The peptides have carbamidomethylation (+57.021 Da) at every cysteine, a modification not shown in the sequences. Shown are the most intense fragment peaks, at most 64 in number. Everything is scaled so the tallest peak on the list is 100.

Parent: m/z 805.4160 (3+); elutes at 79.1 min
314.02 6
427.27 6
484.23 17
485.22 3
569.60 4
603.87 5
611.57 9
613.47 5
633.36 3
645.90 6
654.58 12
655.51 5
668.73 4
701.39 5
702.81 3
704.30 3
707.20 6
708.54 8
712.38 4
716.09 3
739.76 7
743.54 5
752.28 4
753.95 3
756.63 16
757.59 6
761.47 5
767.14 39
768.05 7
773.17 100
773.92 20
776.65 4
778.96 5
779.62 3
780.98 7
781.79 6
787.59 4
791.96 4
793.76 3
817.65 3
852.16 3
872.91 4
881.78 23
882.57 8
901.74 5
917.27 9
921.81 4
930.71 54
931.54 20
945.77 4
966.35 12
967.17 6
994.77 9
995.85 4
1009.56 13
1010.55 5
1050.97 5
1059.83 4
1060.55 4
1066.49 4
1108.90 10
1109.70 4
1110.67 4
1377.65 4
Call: VVDLKPELSRS(ph)TPSLVEPPDR - weak; else VVDLKPELS(ph)RSTPSLVEPPDR - very weak; else VVDLKPELSRST(ph)PSLVEPPDR - very weak
The fragments leave the site open.
Source protein: A-kinase anchor protein 6 (Akap6, Q2VEB4) | Residues: 413-433
Interpreted peaks for the first candidate:
p-H3PO4³⁺	773.17
y16²⁺	930.71
y15²⁺ or y16-H3PO4²⁺	881.78
y4	484.23
y9	1009.56
b17²⁺	966.35
b12-H3PO4²⁺	654.58
y19²⁺	1108.90
b17-H3PO4²⁺	917.27
y17²⁺	994.77
y12-H2O²⁺	708.54
b4	427.27
b11-H3PO4²⁺	603.87
y5	613.47
b16²⁺	901.74
y18²⁺	1050.97
y9 13C	1010.55
y6	712.38
b10²⁺	569.60
y19-H3PO4²⁺	1059.83
y17-H3PO4²⁺	945.77
b13-H3PO4²⁺	702.81
y14²⁺	817.65
y4 13C	485.22

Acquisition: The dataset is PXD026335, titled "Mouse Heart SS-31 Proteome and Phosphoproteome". Taxonomy: Mus musculus. Conditions of this sample: material: heart; extract: phosphopeptide enrichment (Fe-IMAC); method: LTQ Orbitrap Velos, CID ion trap MS/MS. Proteins were cut into peptides with trypsin. Fragmentation was carried out by CID. Fragments were measured at unit resolution, so match them within 0.5 m/z.